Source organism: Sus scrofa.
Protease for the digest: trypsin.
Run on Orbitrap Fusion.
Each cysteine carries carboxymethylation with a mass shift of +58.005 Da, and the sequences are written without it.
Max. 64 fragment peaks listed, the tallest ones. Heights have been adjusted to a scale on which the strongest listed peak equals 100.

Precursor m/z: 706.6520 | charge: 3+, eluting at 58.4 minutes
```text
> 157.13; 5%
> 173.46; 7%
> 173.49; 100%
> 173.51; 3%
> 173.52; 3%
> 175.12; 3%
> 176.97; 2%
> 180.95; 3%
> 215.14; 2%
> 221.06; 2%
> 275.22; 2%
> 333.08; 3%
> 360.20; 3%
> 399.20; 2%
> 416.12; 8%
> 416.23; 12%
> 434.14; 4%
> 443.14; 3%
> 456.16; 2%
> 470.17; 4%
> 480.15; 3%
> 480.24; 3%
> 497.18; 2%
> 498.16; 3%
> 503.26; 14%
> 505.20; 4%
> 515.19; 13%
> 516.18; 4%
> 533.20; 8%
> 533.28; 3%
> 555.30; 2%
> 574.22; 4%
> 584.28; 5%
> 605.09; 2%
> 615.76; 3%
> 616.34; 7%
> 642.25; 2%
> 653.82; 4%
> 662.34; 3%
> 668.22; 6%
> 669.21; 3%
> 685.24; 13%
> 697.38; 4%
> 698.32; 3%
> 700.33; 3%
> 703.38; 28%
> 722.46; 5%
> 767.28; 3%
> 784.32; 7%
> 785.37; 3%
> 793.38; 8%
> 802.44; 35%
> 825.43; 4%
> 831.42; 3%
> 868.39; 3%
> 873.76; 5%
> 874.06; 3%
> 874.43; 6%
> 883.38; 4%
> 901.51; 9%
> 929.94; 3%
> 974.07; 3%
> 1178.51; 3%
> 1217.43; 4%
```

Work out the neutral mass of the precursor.
2116.934 Da, which is the difference m/z − 1.00728 multiplied by 3.

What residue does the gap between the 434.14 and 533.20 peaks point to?
Observed 99.06, residue mass 99.07, matched to valine (V).

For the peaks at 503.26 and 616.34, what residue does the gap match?
The gap is 113.08, which matches leucine or isoleucine (L/I), residue mass 113.08.

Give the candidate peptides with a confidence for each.
CGNTVPDDDNQVVSLSPGSR
Assignment confidence: 99%

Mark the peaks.
y1+ = 175.12 | y4+ = 416.23 | y5+ = 503.26 | y6+ = 616.34 | y7+ = 703.38 | y8+ = 802.44 | y9+ = 901.51 | y15++ = 793.38 | b3+ = 333.08 | b4+ = 434.14 | b5+ = 533.20 | b11+ = 1217.43 | y4-NH3+ = 399.20 | b4-H2O+ = 416.12 | b5-H2O+ = 515.19 | b5-NH3+ = 516.18 | a5+ = 505.20 | int(PDDD) = 443.14 | int(PDDDNQ) = 685.24

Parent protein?
Laminin subunit beta-1 (A0A8D1QYF3), residues 737 to 756; number of other genes with the same peptide: 39.

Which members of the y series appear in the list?
y1, y4, y5, y6, y7, y8, y9 and y15.